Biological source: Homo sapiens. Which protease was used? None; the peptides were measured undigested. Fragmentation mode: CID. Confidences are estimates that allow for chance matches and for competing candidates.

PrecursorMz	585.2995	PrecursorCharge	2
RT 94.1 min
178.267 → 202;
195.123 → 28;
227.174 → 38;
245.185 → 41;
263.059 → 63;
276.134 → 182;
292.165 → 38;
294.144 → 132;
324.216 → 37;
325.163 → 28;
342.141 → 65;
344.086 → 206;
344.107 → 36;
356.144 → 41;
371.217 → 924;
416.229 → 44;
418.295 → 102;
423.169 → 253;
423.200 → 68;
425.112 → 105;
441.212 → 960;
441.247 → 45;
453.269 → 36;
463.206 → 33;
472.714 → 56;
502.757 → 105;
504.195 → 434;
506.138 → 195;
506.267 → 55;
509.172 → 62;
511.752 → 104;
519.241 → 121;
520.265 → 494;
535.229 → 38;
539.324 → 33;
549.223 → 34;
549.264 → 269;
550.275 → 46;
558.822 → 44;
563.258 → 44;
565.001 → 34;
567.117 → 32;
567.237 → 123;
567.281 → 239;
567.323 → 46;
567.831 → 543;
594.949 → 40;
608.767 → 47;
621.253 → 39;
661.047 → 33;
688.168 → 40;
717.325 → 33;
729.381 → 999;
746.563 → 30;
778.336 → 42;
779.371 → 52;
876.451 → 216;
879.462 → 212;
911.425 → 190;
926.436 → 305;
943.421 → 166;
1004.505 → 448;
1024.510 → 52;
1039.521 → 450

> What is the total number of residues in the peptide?
9 amino acid residues.

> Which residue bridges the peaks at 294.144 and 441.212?
With a residue mass of 147.068, phenylalanine (F) matches the gap of 147.068.

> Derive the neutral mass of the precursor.
It is 1168.584 Da, since (m/z − 1.00728) × 2 gives that value.

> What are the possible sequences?
LIPEEFFQF
How sure: 0.95

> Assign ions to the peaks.
mz,ion
227.174,b2
276.134,y2-H2O
294.144,y2
356.144,internal PEE
423.200,y3-H2O
441.212,y3
453.269,b4
717.325,y5
729.381,b6
778.336,internal PEEFFQ
876.451,b7
943.421,y7
1004.505,b8
Apparently also in the isolation window: KYPENFFLL (2+), giving y2 245.185, b2 292.165, y4 539.324, b6 779.371, y7 879.462, b7 926.436, b8 1039.521